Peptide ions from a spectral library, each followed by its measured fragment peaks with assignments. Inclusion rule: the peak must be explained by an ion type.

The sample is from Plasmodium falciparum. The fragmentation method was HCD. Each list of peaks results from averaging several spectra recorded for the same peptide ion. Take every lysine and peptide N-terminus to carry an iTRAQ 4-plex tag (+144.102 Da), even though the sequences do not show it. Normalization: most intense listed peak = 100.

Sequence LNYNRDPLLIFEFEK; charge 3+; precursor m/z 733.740
136.076,13 [Imm-Y]
145.108,31 [intact tag]
183.149,10 [PL-CO internal]
199.180,6 [LL-CO internal]
211.144,9 [PL internal]
227.175,5 [LL internal]
230.198,7 [a1]
233.165,7 [IF-CO internal]
249.123,11 [FE-CO internal]
258.193,9 [b1]
261.160,5 [IF internal]
277.118,15 [FE internal]
291.215,100 [y1]
324.228,6 [PLL internal]
372.237,6 [b2]
402.247,24 [y2-H2O]
403.225,8 [b5++]
420.258,36 [y2]
460.739,94 [b6++]
509.266,40 [b7++]
535.300,6 [b3]
565.808,93 [b8++]
567.326,74 [y3]
622.350,79 [b9++]
649.342,5 [b4]
678.357,17 [y4-H2O]
678.893,20 [b10++]
696.369,39 [y4]
843.437,59 [y5]
903.444,11 [b6-NH3]
920.471,16 [b6]
956.521,18 [y6]
971.514,15 [y14++]
1069.607,6 [y7]
1102.611,6 [a8]
1130.607,11 [b8]
1215.696,10 [a9]
1243.693,13 [b9]
Certainty: 99%

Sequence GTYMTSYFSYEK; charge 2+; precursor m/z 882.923
136.076,20 [Imm-Y]
145.108,24 [intact tag]
174.134,8 [a1]
202.131,14 [b1]
275.185,15 [a2]
285.169,5 [b2-H2O]
291.216,100 [y1]
303.179,31 [b2]
402.248,14 [y2-H2O]
420.261,34 [y2]
438.248,45 [a3]
448.233,11 [b3-H2O]
466.244,72 [b3]
569.290,17 [a4]
583.323,29 [y3]
597.285,30 [b4]
652.345,6 [y4-H2O]
670.356,46 [y4]
680.322,15 [b5-H2O]
698.334,10 [b5]
767.354,19 [b6-H2O]
785.365,11 [b6]
817.425,31 [y5]
873.922,9 [parent-H2O++]
920.432,5 [a7]
930.417,13 [b7-H2O]
948.422,6 [b7]
980.488,19 [y6]
1067.518,25 [y7]
1164.517,5 [b9-H2O]
1168.568,28 [y8]
1299.610,13 [y9]
Certainty: 99%